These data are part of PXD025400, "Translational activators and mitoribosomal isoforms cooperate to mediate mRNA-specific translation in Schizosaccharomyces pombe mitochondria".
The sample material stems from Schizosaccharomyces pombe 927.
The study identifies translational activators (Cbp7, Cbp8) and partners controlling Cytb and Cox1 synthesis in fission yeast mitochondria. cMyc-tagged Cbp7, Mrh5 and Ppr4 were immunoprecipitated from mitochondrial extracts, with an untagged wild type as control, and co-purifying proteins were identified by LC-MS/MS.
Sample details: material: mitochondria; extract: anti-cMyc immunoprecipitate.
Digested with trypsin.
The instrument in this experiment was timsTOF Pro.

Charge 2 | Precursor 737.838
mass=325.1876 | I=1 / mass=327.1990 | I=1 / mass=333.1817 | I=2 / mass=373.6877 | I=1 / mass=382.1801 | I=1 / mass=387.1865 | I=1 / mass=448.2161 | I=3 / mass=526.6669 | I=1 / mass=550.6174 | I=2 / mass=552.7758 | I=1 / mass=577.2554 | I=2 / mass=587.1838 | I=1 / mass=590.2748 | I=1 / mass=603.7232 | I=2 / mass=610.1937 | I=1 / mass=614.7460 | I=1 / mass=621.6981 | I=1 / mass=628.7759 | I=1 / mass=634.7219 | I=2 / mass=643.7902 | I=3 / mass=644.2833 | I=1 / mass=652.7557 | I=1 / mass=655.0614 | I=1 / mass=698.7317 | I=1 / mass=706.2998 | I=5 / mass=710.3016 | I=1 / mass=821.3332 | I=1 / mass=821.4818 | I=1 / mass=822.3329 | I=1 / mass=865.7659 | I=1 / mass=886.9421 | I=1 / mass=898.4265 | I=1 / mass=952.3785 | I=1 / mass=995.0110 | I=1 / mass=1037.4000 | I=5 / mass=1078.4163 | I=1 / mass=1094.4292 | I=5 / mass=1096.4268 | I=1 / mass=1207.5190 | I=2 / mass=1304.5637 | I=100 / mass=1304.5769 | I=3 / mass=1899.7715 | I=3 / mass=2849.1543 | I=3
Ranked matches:
1. GLPLGSEDEEDASR	confident
Modifications: none; Chemical formula: C59H95N17O27; Calculated monoisotopic mass: 1473.6583 Da; Matched intensity: 76%; Bonds covered: 9 of 13; Organism: Schizosaccharomyces pombe; Neutral mass: 1473.661 Da; Order not fixed by the main ion series: G1-L2, S6-E7, A12-R14
Peak identities: 1304.5637 is y12; 1094.4292 is y10; 1037.4000 is y9; 706.2998 is y6; 643.7902 is y12-H2O²⁺; 448.2161 is y4; 577.2554 is y5; 1207.5190 is y11; 333.1817 is y3; 644.2833 is y12-NH3²⁺; 898.4265 is b9; 822.3329 is y7+i; 387.1865 is internal LGSE; 821.3332 is y7